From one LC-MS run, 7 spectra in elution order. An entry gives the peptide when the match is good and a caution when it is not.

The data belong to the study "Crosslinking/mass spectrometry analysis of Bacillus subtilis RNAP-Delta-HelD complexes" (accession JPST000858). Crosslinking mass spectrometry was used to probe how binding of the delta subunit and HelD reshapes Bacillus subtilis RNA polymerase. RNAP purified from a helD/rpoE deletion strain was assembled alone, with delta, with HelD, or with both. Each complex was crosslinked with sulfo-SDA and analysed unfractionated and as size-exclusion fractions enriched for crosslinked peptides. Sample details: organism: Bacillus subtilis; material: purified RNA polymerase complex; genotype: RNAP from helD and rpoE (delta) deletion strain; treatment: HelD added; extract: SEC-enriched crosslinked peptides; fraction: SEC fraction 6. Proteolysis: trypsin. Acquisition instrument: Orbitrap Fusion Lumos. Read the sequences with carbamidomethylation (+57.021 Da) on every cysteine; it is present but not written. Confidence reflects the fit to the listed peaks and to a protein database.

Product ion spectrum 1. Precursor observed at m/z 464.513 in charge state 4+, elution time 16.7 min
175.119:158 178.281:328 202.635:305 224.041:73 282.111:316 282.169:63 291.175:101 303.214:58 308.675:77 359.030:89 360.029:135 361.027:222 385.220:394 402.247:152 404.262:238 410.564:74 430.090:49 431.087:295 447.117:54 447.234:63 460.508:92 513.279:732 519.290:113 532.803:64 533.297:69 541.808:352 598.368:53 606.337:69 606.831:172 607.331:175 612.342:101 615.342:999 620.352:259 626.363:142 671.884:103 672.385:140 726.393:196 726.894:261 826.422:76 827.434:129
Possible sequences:
  RLDQIFVRPNPDTKR	99%
Fragment matches: y10++ (615.342), b4 (513.279), b3 (385.220), y9++ (541.808), y3++ (202.635), b12++ isotope (726.894), b10++ (620.352), y3 (404.262), b12++ (726.393), y10-NH3++ isotope (607.331), y10-NH3++ (606.831), y1 (175.119), b5 (626.363), y11++ isotope (672.385), y7 (827.434), y4 (519.290), y11++ (671.884), y5++ (308.675), y10+++ (410.564), y10-H2O++ (606.337), y9-NH3++ (533.297), y9-H2O++ (532.803), y2 (303.214), a5 (598.368)

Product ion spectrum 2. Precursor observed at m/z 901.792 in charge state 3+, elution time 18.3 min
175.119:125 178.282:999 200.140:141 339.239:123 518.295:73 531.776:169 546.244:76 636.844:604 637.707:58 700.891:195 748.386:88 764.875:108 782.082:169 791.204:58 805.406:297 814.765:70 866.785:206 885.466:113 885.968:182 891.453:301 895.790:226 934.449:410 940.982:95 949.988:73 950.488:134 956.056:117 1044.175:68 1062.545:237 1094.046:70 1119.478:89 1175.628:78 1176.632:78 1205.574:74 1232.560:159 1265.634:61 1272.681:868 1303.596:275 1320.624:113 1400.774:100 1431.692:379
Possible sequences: no peptide assigned

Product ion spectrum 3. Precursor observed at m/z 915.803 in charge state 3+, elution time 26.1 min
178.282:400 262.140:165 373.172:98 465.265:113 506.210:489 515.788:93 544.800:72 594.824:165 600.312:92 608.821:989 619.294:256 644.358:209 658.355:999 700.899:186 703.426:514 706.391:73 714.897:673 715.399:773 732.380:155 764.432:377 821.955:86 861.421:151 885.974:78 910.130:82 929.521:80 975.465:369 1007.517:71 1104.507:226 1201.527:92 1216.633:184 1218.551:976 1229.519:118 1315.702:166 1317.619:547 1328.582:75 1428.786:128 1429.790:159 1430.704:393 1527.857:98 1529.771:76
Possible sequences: no peptide assigned

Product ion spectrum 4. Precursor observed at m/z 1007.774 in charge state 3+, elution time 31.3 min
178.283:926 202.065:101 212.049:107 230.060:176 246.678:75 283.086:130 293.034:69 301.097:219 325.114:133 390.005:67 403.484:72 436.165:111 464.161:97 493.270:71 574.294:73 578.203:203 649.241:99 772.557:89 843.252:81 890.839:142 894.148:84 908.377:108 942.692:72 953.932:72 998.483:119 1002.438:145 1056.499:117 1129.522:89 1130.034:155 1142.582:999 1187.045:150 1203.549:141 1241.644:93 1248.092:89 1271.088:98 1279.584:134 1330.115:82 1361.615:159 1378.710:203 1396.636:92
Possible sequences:
  (pyro)-QQM(ox)DFDEFSEFMNSMKSFISGEIFK	30%
Fragment matches: y19++ isotope (1130.034), y20++ (1187.045), y18-NH3++ (1056.499), b5 (649.241), y19++ (1129.522)

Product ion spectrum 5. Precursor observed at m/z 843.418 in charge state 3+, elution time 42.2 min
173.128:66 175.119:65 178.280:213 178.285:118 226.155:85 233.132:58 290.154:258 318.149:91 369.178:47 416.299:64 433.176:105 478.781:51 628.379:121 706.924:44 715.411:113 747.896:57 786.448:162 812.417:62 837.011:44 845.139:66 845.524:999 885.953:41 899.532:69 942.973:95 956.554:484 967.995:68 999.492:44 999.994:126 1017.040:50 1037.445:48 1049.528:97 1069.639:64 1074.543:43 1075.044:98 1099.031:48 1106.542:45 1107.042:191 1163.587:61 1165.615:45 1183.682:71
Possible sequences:
  (ac)-M(ox)IDVNNFEYM(ox)KIGLASPDKIR	90%
Fragment matches: y9 (956.554), y7 (786.448), y5 (628.379), y6 (715.411), y8 (899.532), y1 (175.119), y3 (416.299), y10 (1069.639), y9++ (478.781)

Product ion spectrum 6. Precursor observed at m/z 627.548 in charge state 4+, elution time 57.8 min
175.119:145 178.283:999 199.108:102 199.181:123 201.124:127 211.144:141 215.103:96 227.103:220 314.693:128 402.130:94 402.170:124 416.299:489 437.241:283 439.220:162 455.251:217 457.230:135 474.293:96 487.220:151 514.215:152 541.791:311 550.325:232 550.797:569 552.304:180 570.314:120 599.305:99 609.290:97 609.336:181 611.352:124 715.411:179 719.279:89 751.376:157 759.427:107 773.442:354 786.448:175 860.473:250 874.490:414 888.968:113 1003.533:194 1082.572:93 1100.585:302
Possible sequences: unknown

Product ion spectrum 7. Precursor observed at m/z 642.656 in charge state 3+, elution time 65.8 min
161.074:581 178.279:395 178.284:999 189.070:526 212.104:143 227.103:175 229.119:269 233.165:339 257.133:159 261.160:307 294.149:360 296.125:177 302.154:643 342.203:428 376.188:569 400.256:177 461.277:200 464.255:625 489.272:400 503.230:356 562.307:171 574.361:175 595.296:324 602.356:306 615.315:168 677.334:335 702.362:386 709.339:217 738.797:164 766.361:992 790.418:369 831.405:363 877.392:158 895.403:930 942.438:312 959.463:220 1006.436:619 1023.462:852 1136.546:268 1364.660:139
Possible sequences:
  GMLFLDLIQEGNMGLM(ox)K	99%
Fragment matches: y7 (766.361), y8 (895.403), y9 (1023.462), b3 (302.154), y4 (464.255), y9-NH3 (1006.436), a2 (161.074), int(FLD) (376.188), b2 (189.070), int(LDL) (342.203), int(LFLD) (489.272), y7-CH4SO (702.362), b7 (790.418), y8-CH4SO (831.405), y2 (294.149), y9-H2O++ (503.230), int(LF-CO) (233.165), b6 (677.334), y5 (595.296), int(LF) (261.160), int(LD) (229.119), y10 (1136.546), y9-CH4SO (959.463), y6 (709.339), y4-CH4SO (400.256), b5 (562.307), y8-H2O (877.392), y12 (1364.660)